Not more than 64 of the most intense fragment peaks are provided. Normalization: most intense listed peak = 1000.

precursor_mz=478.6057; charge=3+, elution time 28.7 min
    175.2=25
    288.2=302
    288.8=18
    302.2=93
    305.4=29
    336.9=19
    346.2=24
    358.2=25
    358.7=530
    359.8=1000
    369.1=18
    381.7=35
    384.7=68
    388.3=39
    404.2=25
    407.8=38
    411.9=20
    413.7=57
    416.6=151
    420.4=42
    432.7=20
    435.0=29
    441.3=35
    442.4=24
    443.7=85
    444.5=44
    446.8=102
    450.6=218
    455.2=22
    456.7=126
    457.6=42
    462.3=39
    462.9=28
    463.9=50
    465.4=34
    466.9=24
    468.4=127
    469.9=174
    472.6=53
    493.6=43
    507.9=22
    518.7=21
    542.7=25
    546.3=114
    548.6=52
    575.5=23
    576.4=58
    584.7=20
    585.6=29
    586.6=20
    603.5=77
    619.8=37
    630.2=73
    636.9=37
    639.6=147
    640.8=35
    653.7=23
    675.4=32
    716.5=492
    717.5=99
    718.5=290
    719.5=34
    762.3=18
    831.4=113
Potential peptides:
1) (+304.21)-RSLGLEDPSR (75%)
Observed mass: 1432.795 Da
Fragment ions:
m/z 175.2: y1
m/z 302.2: y5^2
m/z 358.7: y6^2
m/z 359.8: b4^2
m/z 416.6: b5^2
m/z 443.7: y8^2
m/z 716.5: y6
m/z 717.5: y6 iso1
m/z 718.5: b4
m/z 719.5: b4 iso1
m/z 831.4: b5

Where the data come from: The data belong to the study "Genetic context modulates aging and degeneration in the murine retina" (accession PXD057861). The sample was taken from Mus musculus. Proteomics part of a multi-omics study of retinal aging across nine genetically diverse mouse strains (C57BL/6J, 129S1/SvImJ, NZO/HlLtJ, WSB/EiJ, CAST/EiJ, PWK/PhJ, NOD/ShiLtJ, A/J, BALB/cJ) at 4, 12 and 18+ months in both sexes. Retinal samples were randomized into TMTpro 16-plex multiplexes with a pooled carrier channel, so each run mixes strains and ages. Half retinas extracted in methanol:acetonitrile:water, protein pellets resolubilized, reduced, alkylated, trypsin digested, C18 cleaned, TMTpro 16-plex labelled with pooled carrier; nanoLC 180 min on Orbitrap Eclipse with FAIMS, SPS MS3 real-time search, positive mode. Recorded for this sample: material: retina; mixed conditions: nine mouse strains at 4, 12 and 18 months, both sexes, plus pooled carrier channel. Digestion protease: trypsin. MS/MS on Orbitrap Eclipse, fragmentation by CID. Fragment m/z values are accurate only to about 0.5.